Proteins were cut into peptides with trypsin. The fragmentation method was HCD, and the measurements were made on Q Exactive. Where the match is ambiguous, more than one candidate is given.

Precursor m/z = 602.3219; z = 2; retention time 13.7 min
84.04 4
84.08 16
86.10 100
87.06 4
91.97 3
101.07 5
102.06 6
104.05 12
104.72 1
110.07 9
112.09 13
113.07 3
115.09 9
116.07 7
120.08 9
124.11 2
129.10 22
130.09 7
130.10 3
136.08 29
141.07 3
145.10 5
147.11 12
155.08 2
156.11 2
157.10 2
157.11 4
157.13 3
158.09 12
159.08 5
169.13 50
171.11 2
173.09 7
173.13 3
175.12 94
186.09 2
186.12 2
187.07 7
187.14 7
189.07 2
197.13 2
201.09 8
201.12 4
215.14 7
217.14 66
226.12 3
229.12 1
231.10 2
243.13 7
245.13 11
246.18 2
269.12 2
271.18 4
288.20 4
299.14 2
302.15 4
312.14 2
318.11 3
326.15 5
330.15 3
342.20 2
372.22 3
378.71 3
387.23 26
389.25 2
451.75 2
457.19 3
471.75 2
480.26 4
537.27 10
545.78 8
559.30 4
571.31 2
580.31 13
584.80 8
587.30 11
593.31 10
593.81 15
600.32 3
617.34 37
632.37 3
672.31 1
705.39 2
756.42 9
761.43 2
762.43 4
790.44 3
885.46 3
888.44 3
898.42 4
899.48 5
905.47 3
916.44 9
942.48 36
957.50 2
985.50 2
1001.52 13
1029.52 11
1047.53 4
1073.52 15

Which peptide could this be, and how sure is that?
  IMGERPMTIR (very strong)

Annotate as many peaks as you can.
86.10 = immonium L/I, 175.12 = y1, 217.14 = a2, 617.34 = y5, 942.48 = y8-17, 387.23 = y6^2+, 593.81 = p-17^2+, 1073.52 = y9-17, 1001.52 = a9, 112.09 = immonium R-17, 158.09 = y1-17, 104.05 = immonium M, 245.13 = b2, 1029.52 = b9, 587.30 = b5, 593.31 = p-18^2+, 537.27 = y9-17^2+, 756.42 = y6-17, 916.44 = b8, 545.78 = y9^2+, 215.14 = int. TI, 187.07 = int. GE, 187.14 = int. TI-28, 102.06 = immonium E, 159.08 = int. GE-28, 271.18 = y2-17, 302.15 = b3, 288.20 = y2, 480.26 = y8^2+, 157.11 = y1-18, 898.42 = b8-18, 84.04 = immonium E-18, 559.30 = a5, 318.11 = int. MGE, 600.32 = y5-17, 372.22 = y3-17, 888.44 = a8, 378.71 = y6-17^2+, 330.15 = int. PMT, 885.46 = y7-17, 189.07 = int. MG, 389.25 = y3, 451.75 = y7^2+, 471.75 = y8-17^2+, 312.14 = int. PMT-18, 197.13 = int. TI-18

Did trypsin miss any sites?
No missed sites.